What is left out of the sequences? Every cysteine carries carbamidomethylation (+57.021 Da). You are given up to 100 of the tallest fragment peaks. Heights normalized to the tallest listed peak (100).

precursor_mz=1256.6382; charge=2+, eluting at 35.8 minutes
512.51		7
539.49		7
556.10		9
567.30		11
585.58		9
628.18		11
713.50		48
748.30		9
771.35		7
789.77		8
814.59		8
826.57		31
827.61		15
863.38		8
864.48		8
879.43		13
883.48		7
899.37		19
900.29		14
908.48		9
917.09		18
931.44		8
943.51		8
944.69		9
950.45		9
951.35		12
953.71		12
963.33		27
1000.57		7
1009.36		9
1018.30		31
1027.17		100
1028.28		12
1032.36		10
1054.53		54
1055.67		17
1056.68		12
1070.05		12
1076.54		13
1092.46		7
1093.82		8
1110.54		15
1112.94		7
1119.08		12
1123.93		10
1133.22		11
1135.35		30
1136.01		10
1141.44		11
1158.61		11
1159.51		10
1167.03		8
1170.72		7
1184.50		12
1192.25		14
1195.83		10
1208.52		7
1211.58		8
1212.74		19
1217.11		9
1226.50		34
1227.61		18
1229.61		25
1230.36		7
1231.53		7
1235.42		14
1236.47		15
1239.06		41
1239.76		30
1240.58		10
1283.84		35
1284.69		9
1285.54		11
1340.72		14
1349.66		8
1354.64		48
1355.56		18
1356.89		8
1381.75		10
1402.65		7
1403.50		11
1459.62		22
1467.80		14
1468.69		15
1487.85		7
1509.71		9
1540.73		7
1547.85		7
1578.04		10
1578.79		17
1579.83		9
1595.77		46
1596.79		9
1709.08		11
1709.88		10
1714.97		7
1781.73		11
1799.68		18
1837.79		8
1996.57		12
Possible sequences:
#1 NETDESQIQLAGGDVELPRELAK (99%)
Mods: none
Formula: C105H174N30O41
Precursor mass error: +6.6 ppm
Matched intensity: 49%
Cleavages seen: 10 of 22
Taxon: Rattus norvegicus
Neutral mass: 2511.262 Da
Fragment annotation:
y6+	713.50
y7+	826.57
y7+ 13C	827.61
b8-H2O+	899.37
b8+	917.09
y19++ or b19++	1027.17
y9+	1054.53
y9+ 13C	1055.67
y21++	1135.35
b10-NH3+	1141.44
b10+	1158.61
b10+ 13C	1159.51
y11-H2O+	1208.52
b11-H2O+	1211.58
y11+	1226.50
y11+ 13C	1227.61
b11+	1229.61
y12+	1283.84
y12+ 13C	1284.69
y13+	1354.64
y13+ 13C	1355.56
y14+	1467.80
y14+ 13C	1468.69
b15-NH3+	1540.73
y15-NH3+	1578.79
y15-NH3+ 13C	1579.83
y15+	1595.77
y15+ 13C	1596.79
y16+	1709.08
y16+ 13C	1709.88
b17-H2O+	1781.73
b17+	1799.68

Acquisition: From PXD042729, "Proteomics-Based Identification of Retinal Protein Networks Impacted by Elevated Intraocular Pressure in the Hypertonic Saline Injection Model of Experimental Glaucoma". The sample under study is from Rattus norvegicus. Experimental condition: strain: Brown Norway; material: retina. Enzyme used for proteolysis: trypsin. Which instrument? LTQ Orbitrap Velos. Low-resolution MS/MS; allow 0.5 m/z on fragment masses.